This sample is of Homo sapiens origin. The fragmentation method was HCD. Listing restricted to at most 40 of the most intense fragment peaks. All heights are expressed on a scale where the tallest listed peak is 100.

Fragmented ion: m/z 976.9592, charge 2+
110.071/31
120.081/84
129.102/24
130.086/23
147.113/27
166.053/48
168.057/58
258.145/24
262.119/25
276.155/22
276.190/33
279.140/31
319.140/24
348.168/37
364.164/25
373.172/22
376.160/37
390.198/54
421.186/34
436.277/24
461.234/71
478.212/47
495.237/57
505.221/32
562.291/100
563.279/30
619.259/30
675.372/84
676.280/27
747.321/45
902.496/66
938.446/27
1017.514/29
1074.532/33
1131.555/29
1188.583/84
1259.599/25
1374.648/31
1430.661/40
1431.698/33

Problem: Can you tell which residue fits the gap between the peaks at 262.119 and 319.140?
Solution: The spacing of 57.021 matches glycine (G), whose residue mass is 57.021.

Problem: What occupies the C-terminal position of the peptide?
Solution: It is lysine (K).

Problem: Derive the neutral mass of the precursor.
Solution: The neutral mass is 1951.904 Da, from (m/z − 1.00728) × 2.

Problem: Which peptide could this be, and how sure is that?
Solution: {"GGFGGFGGGAGGGDGGILTANEK": "high"}

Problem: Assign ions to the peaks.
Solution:
m/z 120.081: imm. F
m/z 129.102: y1-H2O
m/z 130.086: y1-NH3
m/z 147.113: y1
m/z 258.145: y2-H2O
m/z 262.119: b3
m/z 276.155: y2
m/z 319.140: b4
m/z 348.168: a5
m/z 373.172: y3-NH3
m/z 376.160: b5
m/z 390.198: y3
m/z 461.234: y4
m/z 505.221: b6-H2O
m/z 562.291: y5
m/z 619.259: b8-H2O
m/z 675.372: y6
m/z 676.280: b9-H2O
m/z 747.321: b10-H2O
m/z 902.496: y9
m/z 1017.514: y10
m/z 1074.532: y11
m/z 1131.555: y12
m/z 1188.583: y13
m/z 1259.599: y14
m/z 1430.661: y17

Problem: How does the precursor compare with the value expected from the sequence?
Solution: theoretical_mz=976.9585; error=+0.7 ppm.

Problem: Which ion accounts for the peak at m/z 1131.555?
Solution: m/z 1131.555 is labelled y12, which refers to the last 12 residues (GGDGGILTANEK), charge 1+.

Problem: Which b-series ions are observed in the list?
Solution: b3, b4 and b5.